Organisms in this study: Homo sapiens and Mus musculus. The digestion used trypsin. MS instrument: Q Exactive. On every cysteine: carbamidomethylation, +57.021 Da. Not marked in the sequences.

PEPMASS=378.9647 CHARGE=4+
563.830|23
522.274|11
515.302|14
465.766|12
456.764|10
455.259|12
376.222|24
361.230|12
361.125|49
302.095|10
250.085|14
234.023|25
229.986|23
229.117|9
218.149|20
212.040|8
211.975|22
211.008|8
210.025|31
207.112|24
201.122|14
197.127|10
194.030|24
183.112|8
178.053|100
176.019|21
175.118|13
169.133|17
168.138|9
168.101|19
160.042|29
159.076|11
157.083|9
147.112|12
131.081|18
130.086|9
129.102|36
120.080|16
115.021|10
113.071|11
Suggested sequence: GTLDPVEKALRDAK
Match confidence: 90%
Mods: none | Error: -0.7 ppm | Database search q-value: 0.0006 | Residues whose order the peaks leave open: G1-T2, L3-D4, E7-D12
Annotation:
563.830|23 <y10^2>
522.274|11 <n/a>
515.302|14 <y9^2>
465.766|12 <y8^2>
456.764|10 <y8-18^2>
455.259|12 <n/a>
376.222|24 <y10^3>
361.230|12 <n/a>
361.125|49 <n/a>
302.095|10 <n/a>
250.085|14 <n/a>
234.023|25 <n/a>
229.986|23 <n/a>
229.117|9 <n/a>
218.149|20 <y2>
212.040|8 <n/a>
211.975|22 <n/a>
211.008|8 <n/a>
210.025|31 <n/a>
207.112|24 <n/a>
201.122|14 <y2-17>
197.127|10 <n/a>
194.030|24 <n/a>
183.112|8 <n/a>
178.053|100 <n/a>
176.019|21 <n/a>
175.118|13 <n/a>
169.133|17 <n/a>
168.138|9 <n/a>
168.101|19 <n/a>
160.042|29 <n/a>
159.076|11 <b2>
157.083|9 <n/a>
147.112|12 <y1>
131.081|18 <a2>
130.086|9 <y1-17>
129.102|36 <y1-18>
120.080|16 <n/a>
115.021|10 <n/a>
113.071|11 <n/a>